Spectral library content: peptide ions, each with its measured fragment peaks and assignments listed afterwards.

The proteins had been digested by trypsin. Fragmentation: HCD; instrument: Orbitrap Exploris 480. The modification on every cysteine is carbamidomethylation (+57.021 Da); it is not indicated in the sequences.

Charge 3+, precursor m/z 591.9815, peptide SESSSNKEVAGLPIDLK
102.055 | 182 [Imm-E]
110.072 | 490
120.081 | 290
126.055 | 183
129.103 | 850 [y1-H2O]
130.087 | 280 [y1-NH3]
136.076 | 283
144.066 | 214
147.113 | 355 [y1]
171.077 | 172
173.129 | 362
183.149 | 155
189.087 | 829 [a2]
199.181 | 182
209.092 | 168
217.082 | 637 [b2]
260.197 | 296 [y2]
280.166 | 151
293.184 | 241 [y5^2+]
326.171 | 339 [PID internal]
558.289 | 158
585.364 | 999 [y5]
631.167 | 167
634.001 | 352
634.169 | 390
657.359 | 155
677.333 | 169
685.385 | 180
721.781 | 164
730.136 | 157
741.193 | 153
741.397 | 193
755.470 | 400 [y7]
764.401 | 158
779.429 | 522 [y15^2+]
826.508 | 438 [y8]
849.359 | 329 [b8]
956.506 | 216
973.500 | 148
1076.489 | 211 [b11]
Match confidence: 0.99

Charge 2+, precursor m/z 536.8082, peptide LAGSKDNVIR
102.055 | 19
110.071 | 22
120.081 | 25
129.102 | 255
136.076 | 21
145.061 | 21 [GS internal]
147.113 | 20
157.134 | 367 [a2]
158.093 | 18 [y1-NH3]
175.119 | 209 [y1]
185.129 | 281 [b2]
216.134 | 41 [SK internal]
242.150 | 68 [b3]
255.145 | 19
288.203 | 43 [y2]
311.171 | 19 [b4-H2O]
329.183 | 31 [b4]
372.722 | 83 [y6^2+]
387.273 | 27 [y3]
407.232 | 19 [y7-H2O^2+]
416.238 | 119 [y7^2+]
435.745 | 57 [y8-H2O^2+]
444.749 | 709 [y8^2+]
471.262 | 61 [y9-H2O^2+]
480.267 | 999 [y9^2+]
501.315 | 153 [y4]
519.292 | 98
527.805 | 137 [p-H2O^2+]
572.301 | 35 [b6]
616.342 | 338 [y5]
646.367 | 20
647.380 | 24
744.438 | 187 [y6]
785.416 | 62 [b8]
831.469 | 120 [y7]
870.486 | 26 [y8-H2O]
871.469 | 40 [y8-NH3]
888.491 | 688 [y8]
898.502 | 42 [b9]
959.529 | 189 [y9]
Match confidence: 0.99